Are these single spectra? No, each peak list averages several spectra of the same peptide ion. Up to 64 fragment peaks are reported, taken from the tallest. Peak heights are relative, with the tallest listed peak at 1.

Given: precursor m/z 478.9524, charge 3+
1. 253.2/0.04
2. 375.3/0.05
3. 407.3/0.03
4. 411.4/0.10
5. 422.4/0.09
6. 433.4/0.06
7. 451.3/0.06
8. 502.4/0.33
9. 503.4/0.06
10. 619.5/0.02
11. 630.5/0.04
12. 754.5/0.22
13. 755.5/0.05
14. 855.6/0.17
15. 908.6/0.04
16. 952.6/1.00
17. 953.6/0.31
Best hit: GILAKPTHDTIIR
Certainty: probable, 90%
Alternative assignments: nothing close
PTMs: none | Molecular formula: C64H111N19O18 | Theoretical neutral mass: 1433.8354 Da | Residues the ladder does not order: G1-I2, L3-K5, H8-D9, T10-R13
Peak assignments: y8 952.6 | y4 502.4 | y8 M+1 953.6 | y6 754.5 | y7 855.6 | y11+++ 422.4 | y4 M+1 503.4 | y6 M+1 755.5

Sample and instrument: In terms of species, the sample is from Zea mays. How were the ions fragmented? By HCD. Fragments were measured at unit resolution, so match them within 0.5 m/z.